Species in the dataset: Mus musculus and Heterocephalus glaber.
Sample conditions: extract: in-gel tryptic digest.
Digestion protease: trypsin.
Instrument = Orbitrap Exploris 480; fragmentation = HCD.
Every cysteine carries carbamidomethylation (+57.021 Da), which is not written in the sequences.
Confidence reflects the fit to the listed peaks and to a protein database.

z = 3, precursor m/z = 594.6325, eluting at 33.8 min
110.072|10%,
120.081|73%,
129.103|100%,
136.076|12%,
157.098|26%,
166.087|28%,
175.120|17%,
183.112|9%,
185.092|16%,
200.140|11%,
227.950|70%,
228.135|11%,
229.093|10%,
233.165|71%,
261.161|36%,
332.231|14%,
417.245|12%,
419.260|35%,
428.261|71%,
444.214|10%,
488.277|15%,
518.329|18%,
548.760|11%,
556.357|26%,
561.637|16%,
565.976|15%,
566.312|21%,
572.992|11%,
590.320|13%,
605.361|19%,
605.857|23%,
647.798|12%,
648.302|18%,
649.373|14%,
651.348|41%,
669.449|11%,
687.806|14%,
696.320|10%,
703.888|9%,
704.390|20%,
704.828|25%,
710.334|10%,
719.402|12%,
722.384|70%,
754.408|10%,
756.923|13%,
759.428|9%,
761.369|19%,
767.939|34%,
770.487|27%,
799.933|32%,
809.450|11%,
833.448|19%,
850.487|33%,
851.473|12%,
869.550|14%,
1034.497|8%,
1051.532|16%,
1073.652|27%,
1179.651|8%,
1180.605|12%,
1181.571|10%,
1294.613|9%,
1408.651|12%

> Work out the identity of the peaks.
{"332.231": "y3", "419.260": "y4", "518.329": "y5", "605.361": "y6", "719.402": "y7", "833.448": "y8", "1051.532": "y9", "1294.613": "y11", "647.798": "y11++", "1408.651": "y12", "704.828": "y12++", "761.369": "y13++", "261.161": "b2", "488.277": "b4", "129.103": "y1-H2O", "1034.497": "y9-NH3", "696.320": "y12-NH3++", "233.165": "a2", "120.081": "imm F", "648.302": "y11++ isotope"}

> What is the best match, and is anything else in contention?
IFINNEW[Dioxidation]NNSVSGKK (very likely)

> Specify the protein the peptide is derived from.
aldehyde dehydrogenase (NAD(+)) (LOC101696832, A0AAX6RPB0, Heterocephalus glaber), residues 22 to 36 (other genes whose proteins hold it: 3).

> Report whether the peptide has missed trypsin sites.
The missed-cleavage count is 1, with no cut after K14.